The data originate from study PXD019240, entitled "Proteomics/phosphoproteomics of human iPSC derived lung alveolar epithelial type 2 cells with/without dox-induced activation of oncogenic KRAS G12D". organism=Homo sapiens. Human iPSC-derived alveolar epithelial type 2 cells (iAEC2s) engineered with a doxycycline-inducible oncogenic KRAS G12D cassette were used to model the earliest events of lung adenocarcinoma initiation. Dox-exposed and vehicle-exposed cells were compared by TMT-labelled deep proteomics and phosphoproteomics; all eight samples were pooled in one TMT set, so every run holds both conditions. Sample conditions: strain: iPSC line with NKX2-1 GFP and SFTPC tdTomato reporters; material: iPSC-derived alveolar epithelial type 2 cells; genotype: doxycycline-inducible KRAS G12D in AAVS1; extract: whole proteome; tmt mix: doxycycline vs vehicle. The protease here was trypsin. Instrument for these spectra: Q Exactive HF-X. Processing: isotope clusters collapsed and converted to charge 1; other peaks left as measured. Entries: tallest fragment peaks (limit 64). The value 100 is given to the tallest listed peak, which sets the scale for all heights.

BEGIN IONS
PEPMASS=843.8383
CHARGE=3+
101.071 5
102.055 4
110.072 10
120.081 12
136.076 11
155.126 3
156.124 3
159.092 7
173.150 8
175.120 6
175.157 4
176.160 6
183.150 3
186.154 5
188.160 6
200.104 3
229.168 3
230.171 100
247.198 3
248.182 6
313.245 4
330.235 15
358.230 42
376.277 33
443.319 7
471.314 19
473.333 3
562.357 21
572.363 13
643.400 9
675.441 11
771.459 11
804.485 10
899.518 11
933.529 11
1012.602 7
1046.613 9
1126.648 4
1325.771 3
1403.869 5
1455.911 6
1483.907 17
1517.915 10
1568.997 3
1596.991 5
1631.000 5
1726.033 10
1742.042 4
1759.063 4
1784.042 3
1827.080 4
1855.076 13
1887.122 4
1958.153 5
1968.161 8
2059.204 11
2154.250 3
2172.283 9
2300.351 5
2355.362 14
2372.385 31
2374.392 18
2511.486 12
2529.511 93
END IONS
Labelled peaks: 230.17 cleaved tag, 2529.51 prec, 358.23 b1, 376.28 y1, 562.36 y2, 471.31 b2, 1483.91 b9, 330.24 a1, 572.36 b3, 1855.08 b12, 899.52 b6, 933.53 y5, 771.46 b5, 2059.20 y13, 675.44 y3, 804.49 y4, 1726.03 b11, 1517.92 y8, 643.40 b4, 2172.28 y14, 1046.61 y6, 1968.16 b13, 1012.60 b7, 159.09 immonium W, 443.32 a2, 1455.91 a9, 1631.00 y9, 1596.99 b10, 1403.87 y7, 1958.15 y12, 101.07 immonium Q, 1759.06 y10, 1126.65 b8, 1887.12 y11, 1827.08 a12, 1742.04 y10-17, 102.06 immonium E, 200.10 int AQ, 2154.25 b14, 1569.00 a10
Best match: [+229.1629]-QITAQQINK[+229.1629]LEELWK[+229.1629]
Estimated confidence: 99%
Not ruled out: nothing close
Mods: a TMT 6/10/11-plex tag on the N-terminus, a TMT 6/10/11-plex tag on K9 and a TMT 6/10/11-plex tag on K15
Calculated mass: 2528.4935 Da
Error: -0.2 ppm
Share of listed intensity explained: 76%
Bonds covered: 14 of 14
Source protein: Regulator of nonsense transcripts 1 (UPF1, Q92900)
Location: 256-270
Protein's organism: Homo sapiens
Precursor neutral mass: 2528.493 Da
Residues the ladder does not order: none